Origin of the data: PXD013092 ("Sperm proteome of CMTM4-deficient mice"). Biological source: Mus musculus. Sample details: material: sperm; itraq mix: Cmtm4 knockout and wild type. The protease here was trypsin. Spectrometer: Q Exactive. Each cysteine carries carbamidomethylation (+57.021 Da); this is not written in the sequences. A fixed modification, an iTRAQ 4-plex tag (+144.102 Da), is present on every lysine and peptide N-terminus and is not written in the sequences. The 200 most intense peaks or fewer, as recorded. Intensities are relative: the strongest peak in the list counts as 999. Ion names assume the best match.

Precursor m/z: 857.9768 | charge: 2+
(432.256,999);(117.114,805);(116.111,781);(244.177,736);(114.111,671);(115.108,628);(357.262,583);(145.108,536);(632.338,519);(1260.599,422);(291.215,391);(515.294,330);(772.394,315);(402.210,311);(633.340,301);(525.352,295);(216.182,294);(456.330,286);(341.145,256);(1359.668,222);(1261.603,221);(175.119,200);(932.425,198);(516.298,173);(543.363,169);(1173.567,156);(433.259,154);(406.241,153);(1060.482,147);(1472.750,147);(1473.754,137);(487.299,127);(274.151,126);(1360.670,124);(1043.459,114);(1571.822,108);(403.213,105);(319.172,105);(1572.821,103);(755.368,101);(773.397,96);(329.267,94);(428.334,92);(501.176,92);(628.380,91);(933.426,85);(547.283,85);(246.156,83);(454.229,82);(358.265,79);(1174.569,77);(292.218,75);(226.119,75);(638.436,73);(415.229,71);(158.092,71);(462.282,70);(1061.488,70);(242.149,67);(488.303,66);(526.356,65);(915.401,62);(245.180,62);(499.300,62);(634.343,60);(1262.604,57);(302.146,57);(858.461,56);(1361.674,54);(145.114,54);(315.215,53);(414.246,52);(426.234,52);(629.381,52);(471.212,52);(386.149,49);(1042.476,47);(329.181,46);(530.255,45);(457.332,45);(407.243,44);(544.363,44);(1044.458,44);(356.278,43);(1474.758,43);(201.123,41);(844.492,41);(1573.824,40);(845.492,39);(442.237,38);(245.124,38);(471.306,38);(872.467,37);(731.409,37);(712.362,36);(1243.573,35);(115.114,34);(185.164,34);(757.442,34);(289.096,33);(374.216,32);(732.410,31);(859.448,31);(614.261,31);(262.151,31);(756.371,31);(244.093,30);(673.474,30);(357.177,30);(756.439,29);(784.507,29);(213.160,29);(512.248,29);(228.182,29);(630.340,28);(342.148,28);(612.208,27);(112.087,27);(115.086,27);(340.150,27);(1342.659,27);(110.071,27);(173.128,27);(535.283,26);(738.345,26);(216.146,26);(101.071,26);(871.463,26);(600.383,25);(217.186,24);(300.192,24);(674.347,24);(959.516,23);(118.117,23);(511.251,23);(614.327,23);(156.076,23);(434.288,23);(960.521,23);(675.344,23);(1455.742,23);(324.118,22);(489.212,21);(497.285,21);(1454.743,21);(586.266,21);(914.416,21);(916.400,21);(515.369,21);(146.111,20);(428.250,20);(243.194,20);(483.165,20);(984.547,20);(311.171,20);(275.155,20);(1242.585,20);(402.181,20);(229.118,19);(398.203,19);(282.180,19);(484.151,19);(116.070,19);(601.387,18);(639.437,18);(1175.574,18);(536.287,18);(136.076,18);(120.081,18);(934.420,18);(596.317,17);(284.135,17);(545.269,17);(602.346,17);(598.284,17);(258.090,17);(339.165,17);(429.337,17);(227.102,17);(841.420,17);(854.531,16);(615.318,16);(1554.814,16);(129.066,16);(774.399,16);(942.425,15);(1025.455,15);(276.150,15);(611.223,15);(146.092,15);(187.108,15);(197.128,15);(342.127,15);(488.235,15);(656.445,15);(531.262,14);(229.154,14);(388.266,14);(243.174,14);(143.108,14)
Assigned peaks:
y1	291.22
y2	406.24
y3	535.28
y4	632.34
y5	731.41
y6	844.49
y7	959.52
b1	274.15
b2	402.21
b3	515.29
b4	628.38
b5	756.44
b6	871.46
b7	984.55
y4-H2O	614.33
y4-NH3	615.32
b3-H2O	497.29
a1	246.16
a2	374.22
a3	487.30
a4	600.38
int PED-H2O	324.12
int PED	342.13
int IQN[+0.9840]	357.18
Q immonium	101.07
cleaved tag	145.11
tag reporter	114.11
tag reporter	115.11
tag reporter	115.11
tag reporter	116.11
tag reporter	117.11
tag reporter 13C	118.12
cleaved tag 13C	146.11
b1 13C	275.16
y1 13C	292.22
b2 13C	403.21
y2 13C	407.24
a3 13C	488.30
b3 13C	516.30
y3 13C	536.29
a4 13C	601.39
b4 13C	629.38
y4 13C	633.34
y4 13C2	634.34
y5 13C	732.41
y6 13C	845.49
y7 13C	960.52
Leading candidate: EQLIQN[+0.9840]LVPEDK
P(correct): 0.99
Modifications: deamidation on N6 | Chemical formula: C70[13C]6H127N17[15N]2O25 | Monoisotopic mass: 1713.9393 Da | Bonds covered: 11 of 11 | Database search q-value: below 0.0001